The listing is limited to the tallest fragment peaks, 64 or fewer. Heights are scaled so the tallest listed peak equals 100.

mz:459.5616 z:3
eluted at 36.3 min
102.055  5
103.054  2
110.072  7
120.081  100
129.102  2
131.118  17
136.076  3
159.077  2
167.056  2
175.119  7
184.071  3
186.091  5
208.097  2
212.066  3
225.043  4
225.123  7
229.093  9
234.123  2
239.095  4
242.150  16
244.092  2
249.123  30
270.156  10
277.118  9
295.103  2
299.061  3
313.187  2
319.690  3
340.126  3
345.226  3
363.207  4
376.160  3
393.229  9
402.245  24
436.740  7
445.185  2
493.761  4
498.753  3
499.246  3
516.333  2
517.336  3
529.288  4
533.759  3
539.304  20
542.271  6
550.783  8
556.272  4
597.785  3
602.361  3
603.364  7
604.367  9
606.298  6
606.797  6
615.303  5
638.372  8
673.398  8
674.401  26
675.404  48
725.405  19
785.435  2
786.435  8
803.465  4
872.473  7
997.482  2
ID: FENNFSVHGGIR
Confidence in the match: almost certain
PTMs: none; Molecular formula: C61H89N19O18; Error: -0.2 ppm; Share of listed intensity explained: 57%; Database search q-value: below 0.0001; From protein: Membrane protein involved in aromatic hydrocarbon degradation (Pden_0590, A1AZK8); Residues: 127-138; Protein's organism: Paracoccus denitrificans; Neutral mass: 1375.663 Da
Peaks accounted for: 102.06 = immonium E, 110.07 = immonium H, 120.08 = immonium F, 175.12 = y1, 229.09 = int(NN), 244.09 = int(EN), 249.12 = a2, 270.16 = y5²⁺, 277.12 = b2, 319.69 = y6²⁺, 345.23 = y3, 363.21 = y7²⁺, 376.16 = int(NNF), 402.25 = y4, 436.74 = y8²⁺, 493.76 = y9²⁺, 539.30 = y5, 542.27 = y10-NH3²⁺, 550.78 = y10²⁺, 606.30 = y11-H2O²⁺, 606.80 = y11-NH3²⁺, 615.30 = y11²⁺, 638.37 = y6, 725.41 = y7, 872.47 = y8

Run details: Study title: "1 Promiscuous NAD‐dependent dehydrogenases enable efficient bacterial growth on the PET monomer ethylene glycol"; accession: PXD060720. Sample source (organism): Paracoccus denitrificans SD1. Sample conditions: material: cells. For digestion, trypsin was used. Measured on Orbitrap Exploris 480 (HCD).